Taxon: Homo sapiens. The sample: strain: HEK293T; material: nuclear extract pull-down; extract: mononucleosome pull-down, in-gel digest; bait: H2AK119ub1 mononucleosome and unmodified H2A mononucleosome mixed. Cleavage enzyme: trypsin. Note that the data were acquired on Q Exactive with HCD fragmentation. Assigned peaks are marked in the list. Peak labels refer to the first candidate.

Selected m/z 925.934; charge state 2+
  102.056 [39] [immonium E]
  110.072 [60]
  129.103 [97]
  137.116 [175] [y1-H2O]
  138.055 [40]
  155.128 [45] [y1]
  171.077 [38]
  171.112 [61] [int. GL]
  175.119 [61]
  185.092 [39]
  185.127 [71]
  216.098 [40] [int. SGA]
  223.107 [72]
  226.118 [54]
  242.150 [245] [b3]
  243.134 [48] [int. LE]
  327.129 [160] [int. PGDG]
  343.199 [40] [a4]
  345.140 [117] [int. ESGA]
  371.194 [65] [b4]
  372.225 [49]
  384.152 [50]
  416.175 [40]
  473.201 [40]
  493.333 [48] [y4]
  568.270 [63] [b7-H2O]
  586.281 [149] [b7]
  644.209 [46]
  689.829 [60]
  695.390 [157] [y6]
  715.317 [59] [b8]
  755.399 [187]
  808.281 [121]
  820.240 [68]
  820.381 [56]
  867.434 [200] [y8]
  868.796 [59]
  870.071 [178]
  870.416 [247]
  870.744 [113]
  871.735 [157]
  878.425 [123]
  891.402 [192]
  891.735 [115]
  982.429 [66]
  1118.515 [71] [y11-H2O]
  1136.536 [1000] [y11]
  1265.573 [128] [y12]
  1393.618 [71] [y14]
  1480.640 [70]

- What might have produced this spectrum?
  * AGLESGAEPGDGDSDTTK[+8.0142]K[+8.0142] (very strong, 99%)

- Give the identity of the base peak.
  The annotation at m/z 1136.536 is y11, which stands for the last 11 residues (PGDGDSDTTKK), charge 1+.

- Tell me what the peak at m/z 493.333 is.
  The annotation at m/z 493.333 is y4, which stands for the last 4 residues (TTKK), charge 1+.